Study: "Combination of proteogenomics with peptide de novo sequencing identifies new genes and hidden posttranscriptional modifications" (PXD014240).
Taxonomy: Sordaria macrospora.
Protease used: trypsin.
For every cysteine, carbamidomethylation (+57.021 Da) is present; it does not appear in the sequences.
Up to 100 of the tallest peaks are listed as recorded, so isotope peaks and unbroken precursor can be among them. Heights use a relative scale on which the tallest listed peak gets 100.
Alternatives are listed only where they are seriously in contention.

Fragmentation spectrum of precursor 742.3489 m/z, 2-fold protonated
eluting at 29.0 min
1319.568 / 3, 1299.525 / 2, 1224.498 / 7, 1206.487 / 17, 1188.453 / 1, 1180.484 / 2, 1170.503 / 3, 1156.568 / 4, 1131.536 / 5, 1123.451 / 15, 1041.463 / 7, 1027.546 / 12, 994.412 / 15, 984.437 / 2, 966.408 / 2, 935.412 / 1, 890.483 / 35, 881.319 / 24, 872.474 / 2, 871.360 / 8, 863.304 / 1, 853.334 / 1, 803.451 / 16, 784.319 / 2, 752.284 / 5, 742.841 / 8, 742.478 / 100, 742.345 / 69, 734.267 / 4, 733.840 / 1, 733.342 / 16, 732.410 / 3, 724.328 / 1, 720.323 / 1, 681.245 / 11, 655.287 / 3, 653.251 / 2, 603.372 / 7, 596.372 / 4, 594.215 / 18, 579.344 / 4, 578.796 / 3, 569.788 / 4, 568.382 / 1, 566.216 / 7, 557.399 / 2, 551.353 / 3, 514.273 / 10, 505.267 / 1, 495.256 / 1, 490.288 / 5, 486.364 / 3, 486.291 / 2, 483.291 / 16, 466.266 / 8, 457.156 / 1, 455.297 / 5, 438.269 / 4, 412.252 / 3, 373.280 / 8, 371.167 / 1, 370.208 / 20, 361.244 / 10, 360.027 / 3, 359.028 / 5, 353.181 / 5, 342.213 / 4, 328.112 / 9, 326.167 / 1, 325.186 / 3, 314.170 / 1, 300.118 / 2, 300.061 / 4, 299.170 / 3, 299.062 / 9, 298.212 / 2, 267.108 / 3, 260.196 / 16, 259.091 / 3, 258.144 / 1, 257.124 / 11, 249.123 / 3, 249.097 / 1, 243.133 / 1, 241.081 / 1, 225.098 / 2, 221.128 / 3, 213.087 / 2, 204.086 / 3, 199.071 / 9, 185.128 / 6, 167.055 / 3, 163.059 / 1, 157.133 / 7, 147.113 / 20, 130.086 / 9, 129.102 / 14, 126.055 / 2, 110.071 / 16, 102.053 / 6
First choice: TN[Ammonia-loss]EEHSAEIETLK - moderate
Neutral mass: 1482.683 Da
Peak labels: 110.071 = Imm-H; 129.102 = y1-H2O; 130.086 = y1-NH3; 147.113 = y1; 199.071 = b2; 225.098 = int(HS); 241.081 = int(EE-H2O); 243.133 = int(EI); 249.097 = int(EH-H2O); 259.091 = int(EE); 260.196 = y2; 267.108 = int(EH); 300.118 = a3; 314.170 = int(AEI); 328.112 = b3; 361.244 = y3; 457.156 = b4; 490.288 = y4; 505.267 = y9-H2O^2+; 514.273 = y9^2+; 569.788 = y10-H2O^2+; 578.796 = y10^2+; 594.215 = b5; 603.372 = y5; 653.251 = a6; 681.245 = b6; 732.410 = y6; 733.342 = precursor-H2O^2+; 733.840 = precursor-H2O^2+ M+1; 734.267 = b7-H2O; 742.345 = precursor^2+; 742.841 = precursor^2+ M+1; 752.284 = b7; 803.451 = y7; 853.334 = a8; 863.304 = b8-H2O; 872.474 = y8-H2O; 881.319 = b8; 890.483 = y8; 994.412 = b9; 1027.546 = y9; 1123.451 = b10; 1156.568 = y10; 1206.487 = b11-H2O; 1224.498 = b11; 1319.568 = b12-H2O